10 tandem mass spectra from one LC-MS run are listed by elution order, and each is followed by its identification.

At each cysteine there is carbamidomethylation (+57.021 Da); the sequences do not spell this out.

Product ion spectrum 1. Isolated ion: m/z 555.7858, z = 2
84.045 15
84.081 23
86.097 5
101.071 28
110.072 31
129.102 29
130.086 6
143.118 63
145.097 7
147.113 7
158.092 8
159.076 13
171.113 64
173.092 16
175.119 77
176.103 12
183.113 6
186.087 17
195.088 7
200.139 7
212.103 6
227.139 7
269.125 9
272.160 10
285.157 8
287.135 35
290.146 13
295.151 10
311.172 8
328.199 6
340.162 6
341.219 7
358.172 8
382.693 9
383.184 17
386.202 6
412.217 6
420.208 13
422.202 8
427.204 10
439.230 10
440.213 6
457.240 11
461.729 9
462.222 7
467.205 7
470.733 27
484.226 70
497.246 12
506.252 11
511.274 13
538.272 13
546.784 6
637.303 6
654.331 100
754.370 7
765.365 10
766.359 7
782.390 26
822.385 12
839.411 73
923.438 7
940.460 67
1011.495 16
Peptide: VATGQVAGHDR
Match confidence: 99%
Ion assignments: 654.331 (y6) | 175.119 (y1) | 839.411 (y8) | 484.226 (y4) | 940.460 (y9) | 171.113 (b2) | 143.118 (a2) | 287.135 (internal TGQ) | 110.072 (immonium H) | 101.071 (immonium Q) | 470.733 (y9^2) | 782.390 (y7) | 186.087 (internal GQ) | 383.184 (y7-NH3^2) | 1011.495 (y10) | 173.092 (internal AT) | 84.045 (immonium Q-NH3) | 159.076 (internal TG) | 420.208 (y8^2) | 290.146 (y2) | 497.246 (y10-H2O^2) | 822.385 (y8-NH3) | 457.240 (b5) | 506.252 (y10^2) | 439.230 (b5-H2O) | 427.204 (y3) | 765.365 (y7-NH3) | 272.160 (b3) | 461.729 (y9-H2O^2) | 269.125 (internal TGQ-H2O) | 382.693 (y7-H2O^2) | 358.172 (internal ATGQ) | 285.157 (internal GQV) | 158.092 (y1-NH3) | 311.172 (b4-H2O) | 462.222 (y9-NH3^2) | 923.438 (y9-NH3) | 195.088 (internal GH) | 145.097 (internal AT-CO) | 386.202 (internal TGQV) | 546.784 (p-H2O^2) | 440.213 (b5-NH3) | 637.303 (y6-NH3)

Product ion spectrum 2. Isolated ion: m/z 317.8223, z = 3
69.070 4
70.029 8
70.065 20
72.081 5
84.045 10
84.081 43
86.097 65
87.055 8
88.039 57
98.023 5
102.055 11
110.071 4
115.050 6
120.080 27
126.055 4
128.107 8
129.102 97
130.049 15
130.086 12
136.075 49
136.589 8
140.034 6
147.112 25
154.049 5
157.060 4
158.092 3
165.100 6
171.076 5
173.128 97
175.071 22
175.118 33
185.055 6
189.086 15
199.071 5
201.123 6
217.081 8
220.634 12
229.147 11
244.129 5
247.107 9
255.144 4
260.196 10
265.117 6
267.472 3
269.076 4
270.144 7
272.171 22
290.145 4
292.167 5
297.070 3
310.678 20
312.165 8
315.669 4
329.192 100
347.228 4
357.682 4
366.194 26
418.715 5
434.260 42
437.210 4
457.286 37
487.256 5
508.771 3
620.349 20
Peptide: DSEYKGPR
Match confidence: 99%
Ion assignments: 329.192 (y3) | 88.039 (a1) | 136.075 (immonium Y) | 84.081 (immonium K-NH3) | 457.286 (y4) | 175.118 (y1) | 366.194 (y6-H2O^2) | 175.071 (a2) | 272.171 (y2) | 70.065 (immonium P) | 620.349 (y5) | 310.678 (y5^2) | 189.086 (internal SE-CO) | 220.634 (y4-NH3^2) | 229.147 (y4^2) | 102.055 (immonium E) | 84.045 (immonium E-H2O) | 217.081 (internal SE) | 136.589 (y2^2) | 312.165 (y3-NH3) | 165.100 (y3^2) | 185.055 (b2-H2O) | 418.715 (y7^2) | 292.167 (internal YK) | 199.071 (internal SE-H2O) | 255.144 (y2-NH3) | 158.092 (y1-NH3)

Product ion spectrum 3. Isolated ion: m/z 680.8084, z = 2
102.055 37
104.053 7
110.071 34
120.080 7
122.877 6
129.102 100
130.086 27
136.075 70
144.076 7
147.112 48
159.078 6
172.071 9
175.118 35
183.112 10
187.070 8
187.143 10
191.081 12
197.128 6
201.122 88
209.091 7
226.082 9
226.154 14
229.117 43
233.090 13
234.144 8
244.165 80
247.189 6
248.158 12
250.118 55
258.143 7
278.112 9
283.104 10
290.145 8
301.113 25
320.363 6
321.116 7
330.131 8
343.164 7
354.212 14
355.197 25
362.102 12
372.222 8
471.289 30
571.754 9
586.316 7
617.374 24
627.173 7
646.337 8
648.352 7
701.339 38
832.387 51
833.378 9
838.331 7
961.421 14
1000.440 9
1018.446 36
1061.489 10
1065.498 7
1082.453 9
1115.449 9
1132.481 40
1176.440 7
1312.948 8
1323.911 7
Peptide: VENGEMDDVQPK
Match confidence: 99%
Ion assignments: 129.102 (y1-H2O) | 201.122 (a2) | 244.165 (y2) | 832.387 (y7) | 147.112 (y1) | 229.117 (b2) | 1132.481 (y10) | 701.339 (y6) | 102.055 (immonium E) | 1018.446 (y9) | 471.289 (y4) | 130.086 (y1-NH3) | 355.197 (y3-NH3) | 301.113 (internal ENG) | 354.212 (y3-H2O) | 226.154 (y2-H2O) | 961.421 (y8) | 362.102 (internal MDD) | 283.104 (internal ENG-H2O) | 172.071 (internal NG) | 1115.449 (y10-NH3) | 1000.440 (y9-H2O) | 372.222 (y3) | 187.070 (internal GE) | 586.316 (y5) | 104.053 (immonium M) | 144.076 (internal NG-CO) | 343.164 (b3)

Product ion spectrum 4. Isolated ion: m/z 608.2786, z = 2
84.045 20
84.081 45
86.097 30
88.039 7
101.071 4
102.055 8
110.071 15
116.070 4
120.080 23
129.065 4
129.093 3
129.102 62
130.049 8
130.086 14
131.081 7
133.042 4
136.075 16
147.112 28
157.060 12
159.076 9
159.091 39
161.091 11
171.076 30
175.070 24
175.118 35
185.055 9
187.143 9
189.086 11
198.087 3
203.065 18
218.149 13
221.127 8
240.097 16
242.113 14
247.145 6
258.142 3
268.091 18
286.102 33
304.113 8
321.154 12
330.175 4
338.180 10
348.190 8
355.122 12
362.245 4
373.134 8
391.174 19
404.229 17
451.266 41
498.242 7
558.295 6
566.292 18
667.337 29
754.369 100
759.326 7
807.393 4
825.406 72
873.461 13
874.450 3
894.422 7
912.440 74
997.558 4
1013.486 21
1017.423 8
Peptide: DSTSASTDIYR
Match confidence: 99%
Ion assignments: 754.369 (y6) | 912.440 (y8) | 825.406 (y7) | 451.266 (y3) | 175.118 (y1) | 286.102 (b3-H2O) | 86.097 (immonium L/I) | 171.076 (internal ST-H2O) | 667.337 (y5) | 175.070 (a2) | 1013.486 (y9) | 566.292 (y4) | 203.065 (b2) | 136.075 (immonium Y) | 321.154 (y2-NH3) | 161.091 (internal ST-CO) | 189.086 (internal ST) | 338.180 (y2) | 185.055 (b2-H2O) | 159.076 (internal SA) | 373.134 (b4-H2O) | 304.113 (b3) | 88.039 (a1) | 131.081 (internal SA-CO) | 894.422 (y8-H2O) | 498.242 (y9-H2O^2) | 807.393 (y7-H2O)

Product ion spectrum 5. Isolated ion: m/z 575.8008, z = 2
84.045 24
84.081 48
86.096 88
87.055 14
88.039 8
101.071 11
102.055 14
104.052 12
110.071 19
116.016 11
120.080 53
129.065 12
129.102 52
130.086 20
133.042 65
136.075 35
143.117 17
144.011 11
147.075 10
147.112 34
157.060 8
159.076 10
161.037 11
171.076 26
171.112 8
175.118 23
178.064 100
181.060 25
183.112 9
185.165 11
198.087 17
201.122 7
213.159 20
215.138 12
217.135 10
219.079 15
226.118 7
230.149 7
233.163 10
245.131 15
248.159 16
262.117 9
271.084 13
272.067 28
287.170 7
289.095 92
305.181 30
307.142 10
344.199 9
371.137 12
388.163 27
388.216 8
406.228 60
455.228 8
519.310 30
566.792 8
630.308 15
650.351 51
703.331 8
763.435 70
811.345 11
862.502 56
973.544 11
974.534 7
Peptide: CQVLMITGTK
Match confidence: 99%
Ion assignments: 289.095 (b2) | 86.096 (immonium L/I) | 763.435 (y7) | 133.042 (a1) | 406.228 (y4) | 862.502 (y8) | 129.102 (y1-H2O) | 650.351 (y6) | 84.081 (immonium K-NH3) | 147.112 (y1) | 519.310 (y5) | 305.181 (y3) | 272.067 (b2-NH3) | 388.163 (b3) | 84.045 (immonium Q-NH3) | 130.086 (y1-NH3) | 213.159 (internal VL) | 248.159 (y2) | 245.131 (internal LM) | 271.084 (b2-H2O) | 215.138 (internal IT) | 104.052 (immonium M) | 371.137 (b3-NH3) | 101.071 (immonium Q) | 185.165 (internal VL-CO) | 217.135 (internal LM-CO) | 159.076 (internal TG) | 344.199 (internal VLM) | 388.216 (y4-H2O) | 566.792 (p-H2O^2) | 230.149 (y2-H2O) | 287.170 (y3-H2O)

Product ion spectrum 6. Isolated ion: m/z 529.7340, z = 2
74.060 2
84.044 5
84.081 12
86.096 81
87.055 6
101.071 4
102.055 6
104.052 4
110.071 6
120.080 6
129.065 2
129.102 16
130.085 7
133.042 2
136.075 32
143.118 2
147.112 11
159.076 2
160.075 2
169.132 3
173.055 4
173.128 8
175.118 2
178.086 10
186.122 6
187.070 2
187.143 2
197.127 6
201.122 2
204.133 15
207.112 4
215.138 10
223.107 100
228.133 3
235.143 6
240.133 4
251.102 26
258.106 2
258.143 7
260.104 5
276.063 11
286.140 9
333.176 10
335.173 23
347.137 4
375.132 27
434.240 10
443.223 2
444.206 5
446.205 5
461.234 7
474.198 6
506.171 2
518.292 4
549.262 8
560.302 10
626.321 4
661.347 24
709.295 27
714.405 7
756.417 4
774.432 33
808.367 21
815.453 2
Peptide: SYVCDVMGK
Match confidence: 99%
Ion assignments: 223.107 (a2) | 136.075 (immonium Y) | 709.295 (y6) | 375.132 (internal VCD) | 251.102 (b2) | 335.173 (y3) | 808.367 (y7) | 129.102 (y1-H2O) | 204.133 (y2) | 84.081 (immonium K-NH3) | 147.112 (y1) | 276.063 (internal CD) | 434.240 (y4) | 549.262 (y5) | 130.085 (y1-NH3) | 186.122 (y2-H2O) | 474.198 (internal VCDV) | 260.104 (internal VC) | 104.052 (immonium M) | 133.042 (immonium C(cam)) | 506.171 (internal CDVM)

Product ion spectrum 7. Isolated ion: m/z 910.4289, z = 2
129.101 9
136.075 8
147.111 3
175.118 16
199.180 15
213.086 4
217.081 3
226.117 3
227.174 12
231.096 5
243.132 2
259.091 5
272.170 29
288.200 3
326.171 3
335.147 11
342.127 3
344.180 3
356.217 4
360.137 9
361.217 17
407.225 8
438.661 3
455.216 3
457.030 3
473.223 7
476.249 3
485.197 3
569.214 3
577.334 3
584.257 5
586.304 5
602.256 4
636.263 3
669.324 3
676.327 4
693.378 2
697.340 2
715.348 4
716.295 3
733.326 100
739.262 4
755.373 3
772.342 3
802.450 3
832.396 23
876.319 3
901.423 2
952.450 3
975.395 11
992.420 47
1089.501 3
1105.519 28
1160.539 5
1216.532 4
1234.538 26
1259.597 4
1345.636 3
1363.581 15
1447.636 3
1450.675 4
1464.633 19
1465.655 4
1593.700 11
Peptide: ILETEELCVPCDSVR
Match confidence: 99%
Ion assignments: 733.326 (y6) | 992.420 (y8) | 1105.519 (y9) | 1234.538 (y10) | 832.396 (y7) | 1464.633 (y12) | 361.217 (y3) | 175.118 (y1) | 1363.581 (y11) | 199.180 (a2) | 227.174 (b2) | 1593.700 (y13) | 975.395 (y8-NH3) | 360.137 (internal ETE) | 473.223 (internal LETE) | 231.096 (internal ET) | 586.304 (b5) | 259.091 (internal EE) | 715.348 (b6) | 1216.532 (y10-H2O) | 213.086 (internal ET-H2O) | 356.217 (b3) | 1447.636 (y12-NH3) | 326.171 (internal LET-H2O) | 342.127 (internal ETE-H2O) | 716.295 (y6-NH3) | 344.180 (internal LET) | 476.249 (y4) | 636.263 (y5) | 243.132 (internal LE) | 901.423 (p-H2O^2) | 697.340 (b6-H2O)

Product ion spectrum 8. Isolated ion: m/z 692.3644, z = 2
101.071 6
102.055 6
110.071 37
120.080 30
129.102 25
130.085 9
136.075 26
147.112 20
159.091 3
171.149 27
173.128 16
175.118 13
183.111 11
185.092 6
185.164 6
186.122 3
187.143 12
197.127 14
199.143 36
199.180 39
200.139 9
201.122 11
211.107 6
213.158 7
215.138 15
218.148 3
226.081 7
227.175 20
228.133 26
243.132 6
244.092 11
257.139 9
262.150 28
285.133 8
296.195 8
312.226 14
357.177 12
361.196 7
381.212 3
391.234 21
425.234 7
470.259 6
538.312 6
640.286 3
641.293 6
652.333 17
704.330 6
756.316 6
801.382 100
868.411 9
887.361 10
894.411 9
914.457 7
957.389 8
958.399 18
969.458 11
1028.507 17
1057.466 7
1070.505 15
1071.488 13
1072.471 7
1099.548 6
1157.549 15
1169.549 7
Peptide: LLENIPNNVDSR
Match confidence: 99%
Ion assignments: 801.382 (y7) | 199.180 (a2) | 262.150 (y2) | 227.175 (b2) | 1028.507 (y9) | 1157.549 (y10) | 175.118 (y1) | 357.177 (internal LEN) | 914.457 (y8) | 102.055 (immonium E) | 704.330 (y6) | 470.259 (b4)

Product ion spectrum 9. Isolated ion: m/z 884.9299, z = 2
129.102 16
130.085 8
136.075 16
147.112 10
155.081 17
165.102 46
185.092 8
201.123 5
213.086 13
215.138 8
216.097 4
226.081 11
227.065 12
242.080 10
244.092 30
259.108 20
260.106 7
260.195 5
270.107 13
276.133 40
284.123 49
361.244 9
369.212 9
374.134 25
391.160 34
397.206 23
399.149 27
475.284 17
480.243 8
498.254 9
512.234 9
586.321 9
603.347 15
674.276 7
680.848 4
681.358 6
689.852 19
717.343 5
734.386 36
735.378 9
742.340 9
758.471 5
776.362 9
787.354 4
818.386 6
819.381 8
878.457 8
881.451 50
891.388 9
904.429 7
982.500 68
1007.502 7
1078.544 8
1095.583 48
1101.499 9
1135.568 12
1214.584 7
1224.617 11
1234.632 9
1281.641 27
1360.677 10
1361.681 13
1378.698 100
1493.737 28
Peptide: DQMIEGIKYRGTDDK
Match confidence: 95%
Ion assignments: 982.500 (y8) | 1095.583 (y9) | 244.092 (b2) | 1281.641 (y11) | 129.102 (y1-H2O) | 136.075 (immonium Y) | 1135.568 (y10-NH3) | 227.065 (b2-NH3) | 226.081 (b2-H2O) | 147.112 (y1) | 1234.632 (b10) | 1078.544 (b9) | 130.085 (y1-NH3) | 674.276 (b6) | 787.354 (b7) | 216.097 (a2)

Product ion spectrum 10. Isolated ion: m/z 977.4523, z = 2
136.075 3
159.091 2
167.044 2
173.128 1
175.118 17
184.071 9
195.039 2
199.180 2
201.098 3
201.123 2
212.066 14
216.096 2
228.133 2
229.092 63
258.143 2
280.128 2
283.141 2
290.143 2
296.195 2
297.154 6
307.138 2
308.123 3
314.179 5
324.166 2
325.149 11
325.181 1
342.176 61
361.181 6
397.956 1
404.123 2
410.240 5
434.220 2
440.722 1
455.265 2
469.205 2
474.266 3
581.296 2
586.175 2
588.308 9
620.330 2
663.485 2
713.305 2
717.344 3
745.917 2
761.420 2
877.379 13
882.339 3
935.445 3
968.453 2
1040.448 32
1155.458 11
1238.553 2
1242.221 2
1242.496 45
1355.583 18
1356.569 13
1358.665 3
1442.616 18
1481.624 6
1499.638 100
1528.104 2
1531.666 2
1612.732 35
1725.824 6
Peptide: NNLIGSLSDYCENIADR
Match confidence: 99%
Ion assignments: 1499.638 (y13) | 229.092 (b2) | 342.176 (b3) | 1242.496 (y10) | 1612.732 (y14) | 1040.448 (y8) | 1355.583 (y11) | 1442.616 (y12) | 175.118 (y1) | 212.066 (b2-NH3) | 877.379 (y7) | 1155.458 (y9) | 325.149 (b3-NH3) | 588.308 (y5) | 361.181 (y3) | 1481.624 (y13-H2O) | 1725.824 (y15) | 314.179 (a3) | 201.098 (a2) | 474.266 (y4) | 136.075 (immonium Y) | 717.344 (y6) | 968.453 (p-H2O^2) | 228.133 (internal NL) | 713.305 (y12-NH3^2) | 455.265 (b4) | 258.143 (internal IGS) | 324.166 (b3-H2O) | 581.296 (b6-H2O) | 201.123 (internal SL) | 290.143 (y2) | 404.123 (internal CEN) | 173.128 (internal SL-CO)

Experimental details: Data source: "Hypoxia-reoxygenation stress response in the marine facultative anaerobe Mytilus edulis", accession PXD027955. This sample is of Mytilus edulis origin. Experimental condition: material: digestive gland mitochondria; extract: phosphoprotein enrichment; treatment: hypoxia-reoxygenation (10 min anoxia, 15 min reoxygenation). The digesting enzyme was trypsin. The experiment used Q Exactive as its mass spectrometer.